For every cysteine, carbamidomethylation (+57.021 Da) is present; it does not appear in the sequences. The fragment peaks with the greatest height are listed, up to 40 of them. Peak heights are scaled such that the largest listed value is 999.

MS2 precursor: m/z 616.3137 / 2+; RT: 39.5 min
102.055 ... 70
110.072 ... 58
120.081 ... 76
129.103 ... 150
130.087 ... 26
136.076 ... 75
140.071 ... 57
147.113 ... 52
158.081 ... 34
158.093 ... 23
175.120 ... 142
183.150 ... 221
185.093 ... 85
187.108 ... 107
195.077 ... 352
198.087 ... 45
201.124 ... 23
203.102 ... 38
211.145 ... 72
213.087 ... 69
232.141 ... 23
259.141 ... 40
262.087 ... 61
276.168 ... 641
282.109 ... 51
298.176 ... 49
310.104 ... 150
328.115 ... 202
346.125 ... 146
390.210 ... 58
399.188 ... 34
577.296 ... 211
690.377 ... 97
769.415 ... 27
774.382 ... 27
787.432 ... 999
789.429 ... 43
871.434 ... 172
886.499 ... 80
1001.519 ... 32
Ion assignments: 175.120: y1, 276.168: y2, 577.296: y5, 690.377: y6, 787.432: y7, 886.499: y8, 1001.519: y9, 346.125: b3, 158.093: y1-NH3, 259.141: y2-NH3, 769.415: y7-H2O, 213.087: b2-H2O, 328.115: b3-H2O, 102.055: a1, 203.102: a2, 183.150: internal PI-CO, 187.108: internal SV, 201.124: internal IS, 211.145: internal PI, 298.176: internal PIS
Assignment: ETDVPISVDTR (confidence 0.99)
Molecular formula: C51H86N14O21; Monoisotopic mass: 1230.6092 Da; Precursor mass error: +3.0 ppm; Explained intensity: 67%; Bond coverage: 7 of 10; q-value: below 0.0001; Source protein: dihydropteroate synthase (folP-B, A0A0B7GYE8); Position in protein: 92-102; Order not shown by the fragments: E1-T2, S7-D9

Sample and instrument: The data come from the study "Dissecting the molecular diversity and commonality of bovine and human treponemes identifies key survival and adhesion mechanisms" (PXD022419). Recorded for this sample: material: cell pellet. Proteolysis: trypsin. Instrument | Q Exactive.